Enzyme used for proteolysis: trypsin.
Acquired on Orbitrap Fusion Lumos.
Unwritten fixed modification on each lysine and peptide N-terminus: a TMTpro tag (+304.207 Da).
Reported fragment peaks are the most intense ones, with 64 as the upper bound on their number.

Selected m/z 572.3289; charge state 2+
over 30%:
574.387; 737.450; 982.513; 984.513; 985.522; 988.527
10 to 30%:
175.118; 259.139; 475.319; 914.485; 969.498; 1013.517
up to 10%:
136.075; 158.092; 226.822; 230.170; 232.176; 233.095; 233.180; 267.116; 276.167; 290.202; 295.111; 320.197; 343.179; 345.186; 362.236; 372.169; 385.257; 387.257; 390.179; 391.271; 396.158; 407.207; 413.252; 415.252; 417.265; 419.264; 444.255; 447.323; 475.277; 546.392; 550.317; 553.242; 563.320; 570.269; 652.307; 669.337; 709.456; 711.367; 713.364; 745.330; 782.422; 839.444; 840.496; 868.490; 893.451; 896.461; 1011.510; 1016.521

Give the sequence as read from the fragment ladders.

Taking the precursor at m/z 572.3289 with its charge of 2+, we get a neutral mass of 1142.643 Da.

y series (read from the C-terminus; start 19.018, water plus a proton):
y1 175.118: +156.100 = R
y2 276.167: +101.049 = T
y3 407.207: +131.040 = M
y4 570.269: +163.062 = Y
y5 669.337: +99.068 = V
y6 782.422: +113.085 = L/I
What is left from the last y ion to MH+: 361.23 = G with the terminal +304.21

b series | from N-terminus | start H+ (1.007):
b1 362.236: +361.229 = G with the terminal +304.21
b2 475.319: +113.083 = L/I
b3 574.387: +99.068 = V
b4 737.450: +163.063 = Y
b5 868.490: +131.040 = M
How far from the last b ion to MH+ minus water? 257.15 = a gap (could be R + T, in either order)

GLVYMTR, calculated mass 1142.644 Da, is the peptide that was matched. Caveat: nothing in these steps tells L from I.

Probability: 0.99
Labelled peaks: {"b3": 574.39, "b4": 737.45, "y1": 175.12, "b2": 475.32, "y2-NH3": 259.14, "immonium Y": 136.08, "b5": 868.49, "y4": 570.27, "y3-NH3": 390.18, "y4-NH3": 553.24, "b1": 362.24, "y1-NH3": 158.09, "y5": 669.34, "y3": 407.21, "a3": 546.39, "a4": 709.46, "a2": 447.32, "y2": 276.17, "y6": 782.42, "precursor-H2O^2+": 563.32, "a5": 840.50, "YMT internal": 396.16, "y5-NH3": 652.31}